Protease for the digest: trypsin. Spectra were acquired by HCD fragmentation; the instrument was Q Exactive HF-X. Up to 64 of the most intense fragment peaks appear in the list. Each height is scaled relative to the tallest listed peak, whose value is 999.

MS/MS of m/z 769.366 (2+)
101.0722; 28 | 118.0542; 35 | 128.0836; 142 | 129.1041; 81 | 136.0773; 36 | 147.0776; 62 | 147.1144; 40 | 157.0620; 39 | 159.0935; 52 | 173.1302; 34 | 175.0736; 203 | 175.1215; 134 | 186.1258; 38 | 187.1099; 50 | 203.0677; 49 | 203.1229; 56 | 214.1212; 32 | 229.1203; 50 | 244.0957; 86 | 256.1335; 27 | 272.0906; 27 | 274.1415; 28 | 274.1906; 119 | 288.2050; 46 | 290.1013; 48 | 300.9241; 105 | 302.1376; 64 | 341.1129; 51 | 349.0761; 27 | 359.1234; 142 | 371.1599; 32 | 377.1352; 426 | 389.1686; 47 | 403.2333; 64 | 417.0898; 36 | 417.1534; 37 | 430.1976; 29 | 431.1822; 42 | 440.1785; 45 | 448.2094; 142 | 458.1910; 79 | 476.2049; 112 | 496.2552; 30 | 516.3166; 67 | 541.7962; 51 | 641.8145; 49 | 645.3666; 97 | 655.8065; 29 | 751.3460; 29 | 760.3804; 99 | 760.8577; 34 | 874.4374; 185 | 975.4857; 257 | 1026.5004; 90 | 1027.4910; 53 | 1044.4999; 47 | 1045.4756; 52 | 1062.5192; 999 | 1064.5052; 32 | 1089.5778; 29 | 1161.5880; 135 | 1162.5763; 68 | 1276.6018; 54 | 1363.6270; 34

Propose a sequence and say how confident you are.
{"SSSDVSTNDELEVR": "firm, 99%"}

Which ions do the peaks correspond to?
147.08 is a2, 157.06 is b2-18, 175.07 is b2, 175.12 is y1, 187.11 is int(VS), 203.07 is int(SD), 229.12 is int(EV), 244.10 is b3-18, 272.09 is int(SSD-18), 274.19 is y2, 290.10 is int(SSD), 302.14 is int(SDV), 359.12 is b4-18, 377.14 is b4, 389.17 is int(SSDV), 403.23 is y3, 448.21 is a5, 458.19 is b5-18, 476.20 is b5, 516.32 is y4, 645.37 is y5, 874.44 is y7, 975.49 is y8, 1044.50 is y9-18, 1062.52 is y9, 1161.59 is y10

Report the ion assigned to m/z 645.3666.
The identity of the m/z 645.3666 peak is y5: the last 5 residues (ELEVR), charge 1+.